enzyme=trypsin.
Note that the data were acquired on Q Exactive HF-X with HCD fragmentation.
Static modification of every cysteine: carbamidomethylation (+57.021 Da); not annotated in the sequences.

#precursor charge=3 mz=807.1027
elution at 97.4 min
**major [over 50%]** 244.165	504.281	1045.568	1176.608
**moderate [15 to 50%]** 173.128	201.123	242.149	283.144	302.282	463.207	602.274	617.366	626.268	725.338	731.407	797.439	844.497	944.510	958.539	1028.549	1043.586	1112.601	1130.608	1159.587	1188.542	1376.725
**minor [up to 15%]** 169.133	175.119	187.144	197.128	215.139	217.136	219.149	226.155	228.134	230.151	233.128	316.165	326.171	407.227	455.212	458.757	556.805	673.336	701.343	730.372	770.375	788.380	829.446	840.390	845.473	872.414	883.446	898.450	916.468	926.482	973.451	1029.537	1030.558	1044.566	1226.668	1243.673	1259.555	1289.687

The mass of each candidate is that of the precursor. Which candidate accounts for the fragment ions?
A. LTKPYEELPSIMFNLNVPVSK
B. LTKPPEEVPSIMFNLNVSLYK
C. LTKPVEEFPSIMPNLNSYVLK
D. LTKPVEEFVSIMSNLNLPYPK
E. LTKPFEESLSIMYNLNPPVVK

D, namely LTKPVEEFVSIMSNLNLPYPK. How many b and y ions does each candidate match? 1 for A, 1 for B, 3 for C, 16 for D and 5 for E.

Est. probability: 0.99
Peak assignments: 173.13 [internal SI-CO] | 187.14 [a2] | 197.13 [b2-H2O] | 201.12 [internal SI] | 215.14 [b2] | 226.16 [y2-H2O] | 228.13 [internal NL] | 230.15 [internal TK] | 244.17 [y2] | 326.17 [internal PVE] | 407.23 [y3] | 455.21 [internal PVEE] | 504.28 [y4] | 556.81 [b10-H2O²⁺] | 617.37 [y5] | 731.41 [y6] | 797.44 [b7] | 844.50 [y7] | 944.51 [b8] | 958.54 [y8] | 1028.55 [y9-NH3] | 1043.59 [b9] | 1045.57 [y9] | 1112.60 [b10-H2O] | 1130.61 [b10] | 1159.59 [y10-NH3] | 1176.61 [y10] | 1226.67 [b11-NH3] | 1289.69 [y11] | 1376.73 [y12]